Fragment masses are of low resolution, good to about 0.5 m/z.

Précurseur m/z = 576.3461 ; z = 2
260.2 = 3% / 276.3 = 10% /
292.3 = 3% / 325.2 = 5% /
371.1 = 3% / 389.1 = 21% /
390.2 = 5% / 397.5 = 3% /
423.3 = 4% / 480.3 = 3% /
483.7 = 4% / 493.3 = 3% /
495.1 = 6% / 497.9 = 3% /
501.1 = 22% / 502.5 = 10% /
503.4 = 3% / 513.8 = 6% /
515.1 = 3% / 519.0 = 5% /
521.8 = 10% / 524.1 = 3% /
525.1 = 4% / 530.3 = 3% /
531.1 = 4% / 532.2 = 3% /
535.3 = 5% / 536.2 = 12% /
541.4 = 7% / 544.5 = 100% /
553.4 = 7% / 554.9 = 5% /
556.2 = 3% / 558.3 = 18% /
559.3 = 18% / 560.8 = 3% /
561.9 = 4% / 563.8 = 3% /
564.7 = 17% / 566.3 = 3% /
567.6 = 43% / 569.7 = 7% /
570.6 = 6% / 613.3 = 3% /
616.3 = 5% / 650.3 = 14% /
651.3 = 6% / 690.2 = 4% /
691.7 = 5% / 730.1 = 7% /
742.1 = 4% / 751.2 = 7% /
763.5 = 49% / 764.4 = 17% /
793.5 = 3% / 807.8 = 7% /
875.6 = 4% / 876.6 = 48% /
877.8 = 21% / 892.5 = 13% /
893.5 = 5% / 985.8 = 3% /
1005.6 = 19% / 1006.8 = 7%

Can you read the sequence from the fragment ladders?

Precursor neutral mass is 1150.678 Da (m/z 576.3461, charge state 2+).

y ions, from the C-terminus, starting at water plus a proton (19.018):
y2 260.2: +241.2 = possibly K/Q + L/I
y3 423.3: +163.1 = Y
y4 536.2: +112.9 = L/I
y5 650.3: +114.1 = N
y6 763.5: +113.2 = L/I
y7 876.6: +113.1 = L/I
Gap between the last y ion and the whole peptide (MH+): 275.1 = possibly F + K/Q, or K/Q + M(+15.99)

b ladder (N-terminus first), start = proton (1.007):
b2 276.3: +275.3 = possibly F + K/Q, or K/Q + M(+15.99)
b3 389.1: +112.8 = L/I
b4 502.5: +113.4 = L/I
b5 616.3: +113.8 = N
b7 892.5: +276.2 = possibly E + F, or E + M(+15.99), or L/I + Y
b8 1005.6: +113.1 = L/I
Remaining mass between the last b ion and MH+ - H2O: 128.1 = K/Q

Sequence with mass gaps: [gap 275.3]LLNLYL(K/Q). Leu and Ile weigh the same, so both are written L.

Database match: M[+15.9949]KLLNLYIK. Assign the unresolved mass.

275.3 Da is M[+15.9949]K, whose residues add up to 275.130.
Peptide mass: 1150.678 Da (calculated).

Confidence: 0.99
Fragment matches:
260.2  y2
276.3  b2
371.1  b3-H2O
389.1  b3
390.2  b3 13C
423.3  y3
502.5  b4
503.4  b4 13C
536.2  y4
567.6  prec-H2O++
616.3  b5
650.3  y5
651.3  y5 13C
763.5  y6
764.4  y6 13C
875.6  b7-NH3
876.6  y7
877.8  y7 13C
892.5  b7
893.5  b7 13C
1005.6  b8
1006.8  b8 13C